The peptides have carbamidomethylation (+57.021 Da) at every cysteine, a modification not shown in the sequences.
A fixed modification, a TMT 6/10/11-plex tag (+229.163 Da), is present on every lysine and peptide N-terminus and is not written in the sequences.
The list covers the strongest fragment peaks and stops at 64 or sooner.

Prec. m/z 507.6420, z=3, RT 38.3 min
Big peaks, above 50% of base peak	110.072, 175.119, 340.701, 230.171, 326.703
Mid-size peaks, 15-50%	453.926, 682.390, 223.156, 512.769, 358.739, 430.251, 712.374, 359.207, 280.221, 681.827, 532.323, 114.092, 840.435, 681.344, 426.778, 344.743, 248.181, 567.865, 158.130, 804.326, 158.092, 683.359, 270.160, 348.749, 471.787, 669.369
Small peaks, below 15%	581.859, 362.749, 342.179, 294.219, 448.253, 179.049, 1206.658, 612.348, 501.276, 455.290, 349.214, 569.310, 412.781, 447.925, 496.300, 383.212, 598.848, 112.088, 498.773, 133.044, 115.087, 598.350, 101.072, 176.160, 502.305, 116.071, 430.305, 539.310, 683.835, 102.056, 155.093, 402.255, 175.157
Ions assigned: [(175.12, "y1"), (359.21, "y3"), (612.35, "y6"), (669.37, "y7"), (294.22, "b1++"), (362.75, "b2++"), (426.78, "b3++"), (455.29, "b4++"), (532.32, "b6++"), (581.86, "b7++"), (158.09, "y1-NH3"), (342.18, "y3-NH3"), (101.07, "Imm-Q"), (110.07, "Imm-H"), (112.09, "Imm-R-NH3"), (230.17, "tag ion")]
Sequence: KHQGPGVPSR 99%
Mods: only the fixed ones
Theoretical neutral mass: 1519.8989 Da
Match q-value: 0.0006
Specificity: one end was not made by the enzyme

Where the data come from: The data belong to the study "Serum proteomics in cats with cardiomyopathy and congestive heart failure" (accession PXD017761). Sample organism: Felis catus. Sample conditions: material: serum. The digesting enzyme was trypsin. Instrument | Q Exactive.